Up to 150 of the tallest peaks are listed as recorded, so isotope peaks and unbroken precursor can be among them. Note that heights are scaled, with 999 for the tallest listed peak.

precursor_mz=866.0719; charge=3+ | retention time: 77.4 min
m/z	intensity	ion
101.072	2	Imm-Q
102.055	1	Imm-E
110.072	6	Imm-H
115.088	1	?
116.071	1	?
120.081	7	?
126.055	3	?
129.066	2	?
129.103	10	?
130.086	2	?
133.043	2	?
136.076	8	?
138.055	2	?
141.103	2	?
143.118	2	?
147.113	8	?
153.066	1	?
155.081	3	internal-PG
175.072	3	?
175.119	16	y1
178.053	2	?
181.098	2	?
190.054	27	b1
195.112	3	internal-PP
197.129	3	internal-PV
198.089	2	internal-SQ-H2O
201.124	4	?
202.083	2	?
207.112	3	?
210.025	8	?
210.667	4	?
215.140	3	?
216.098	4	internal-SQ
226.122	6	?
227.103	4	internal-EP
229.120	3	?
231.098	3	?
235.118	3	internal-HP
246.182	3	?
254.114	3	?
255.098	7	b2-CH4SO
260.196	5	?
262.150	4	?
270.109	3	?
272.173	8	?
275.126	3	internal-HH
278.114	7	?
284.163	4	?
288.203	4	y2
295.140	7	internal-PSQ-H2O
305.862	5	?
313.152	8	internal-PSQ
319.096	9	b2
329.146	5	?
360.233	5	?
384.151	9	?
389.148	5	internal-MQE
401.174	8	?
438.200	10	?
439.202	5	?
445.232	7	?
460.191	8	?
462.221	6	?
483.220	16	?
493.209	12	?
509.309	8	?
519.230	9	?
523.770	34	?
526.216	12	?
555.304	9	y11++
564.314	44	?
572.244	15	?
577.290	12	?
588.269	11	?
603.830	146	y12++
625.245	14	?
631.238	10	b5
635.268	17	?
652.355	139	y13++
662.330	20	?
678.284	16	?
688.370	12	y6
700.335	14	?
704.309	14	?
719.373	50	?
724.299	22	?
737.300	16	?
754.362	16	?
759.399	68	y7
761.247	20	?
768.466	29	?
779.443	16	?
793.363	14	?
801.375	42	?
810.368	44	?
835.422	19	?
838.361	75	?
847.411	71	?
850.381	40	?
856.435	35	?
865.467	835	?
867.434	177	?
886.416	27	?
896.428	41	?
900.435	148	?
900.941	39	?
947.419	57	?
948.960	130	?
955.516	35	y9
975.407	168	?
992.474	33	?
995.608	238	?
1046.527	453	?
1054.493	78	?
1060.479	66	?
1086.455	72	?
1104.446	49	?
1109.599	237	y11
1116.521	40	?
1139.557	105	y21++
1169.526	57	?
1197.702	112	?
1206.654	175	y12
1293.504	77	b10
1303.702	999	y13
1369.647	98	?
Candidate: [Acetyl]-M[Oxidation]EPSQMQEHHPPPGPVAAEEALR (0.90)
PTMs: acetylation on the N-terminus and oxidation on M1
Elemental formula: C110H170N32O37S2
Calculated monoisotopic mass: 2595.1846 Da
Precursor mass error: +3.6 ppm
Share of listed intensity explained: 35%
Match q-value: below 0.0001
Protein match: Putative transmembrane protein (BN1205_073580, B9PKK5)
Residues: 1-23
Precursor neutral mass: 2595.194 Da
Residues the ladder does not order: P3-Q5, M6-H10, P13-G14, P15-V16, A18-A21

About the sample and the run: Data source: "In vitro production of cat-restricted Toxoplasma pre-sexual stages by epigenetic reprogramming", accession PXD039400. The study covers Homo sapiens and Toxoplasma gondii RH. Recorded for this sample: strain: RH AP2XII-1 mAID / AP2XI-2 mAID; material: infected human foreskin fibroblast cells; genotype: AP2XII-1 and AP2XI-2 conditional double knockdown (auxin-inducible degron); treatment: indole-3-acetic acid (AP2 depletion); time: 48 h; medium: DMEM with 10% fetal bovine serum. Protein cleavage by trypsin. Mass spectrometer used: Q Exactive HF.